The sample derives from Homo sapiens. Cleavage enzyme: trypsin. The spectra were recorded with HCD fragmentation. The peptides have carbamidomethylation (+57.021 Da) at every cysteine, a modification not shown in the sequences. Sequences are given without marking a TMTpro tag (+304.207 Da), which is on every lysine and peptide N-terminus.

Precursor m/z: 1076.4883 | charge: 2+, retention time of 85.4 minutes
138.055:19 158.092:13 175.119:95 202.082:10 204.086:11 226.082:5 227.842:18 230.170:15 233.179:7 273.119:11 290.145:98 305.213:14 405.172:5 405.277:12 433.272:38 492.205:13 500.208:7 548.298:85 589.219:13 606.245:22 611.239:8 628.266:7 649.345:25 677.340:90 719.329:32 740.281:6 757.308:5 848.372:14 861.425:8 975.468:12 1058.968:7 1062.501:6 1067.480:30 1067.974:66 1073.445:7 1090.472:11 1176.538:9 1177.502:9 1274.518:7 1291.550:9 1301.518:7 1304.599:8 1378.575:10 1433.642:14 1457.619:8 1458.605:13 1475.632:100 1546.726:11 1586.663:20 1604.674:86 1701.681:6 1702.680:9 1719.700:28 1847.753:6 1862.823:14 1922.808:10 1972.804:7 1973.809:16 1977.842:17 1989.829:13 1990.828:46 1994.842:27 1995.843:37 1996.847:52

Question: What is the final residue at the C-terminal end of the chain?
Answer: R, arginine.

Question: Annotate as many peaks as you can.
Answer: 175.119 y1 +R, 290.145 y2 +D, 405.172 y3 +D, 492.205 y4 +S, 606.245 y5 +N, 719.329 y6 +I, 848.372 y7 +E, 1090.472 y9 +NQ, 1177.502 y10 +S, 1291.550 y11 +N, 1378.575 y12 +S, 1475.632 y13 +P, 1604.674 y14 +E, 1719.700 y15 +D, 433.272 b1 +Q, 548.298 b2 +D, 677.340 b3 +E, 861.425 b5 +PS, 975.468 b6 +N, 1062.501 b7 +S, 1176.538 b8 +N, 1304.599 b9 +Q, 1433.642 b10 +E, 1546.726 b11 +I, 1862.823 b14 +NSD, 1977.842 b15 +D, 158.092 y1-NH3, 273.119 y2-NH3, 589.219 y5-NH3, 1073.445 y9-NH3, 1274.518 y11-NH3, 1457.619 y13-H2O, 1458.605 y13-NH3, 1586.663 y14-H2O, 1701.681 y15-H2O, 1702.680 y15-NH3, 405.277 a1, 649.345 a3, 1067.480 precursor-H2O^2+, 1067.974 precursor-NH3^2+, 202.082 internal-SN, 500.208 internal-PSNSN, 628.266 internal-PSNSNQ, 305.213 whole tag

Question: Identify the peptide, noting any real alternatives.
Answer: {"QDEPSNSNQEINSDDR": 0.99}

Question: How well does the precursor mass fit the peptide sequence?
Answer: Calculated m/z 1076.4891 implies an error of -0.8 ppm.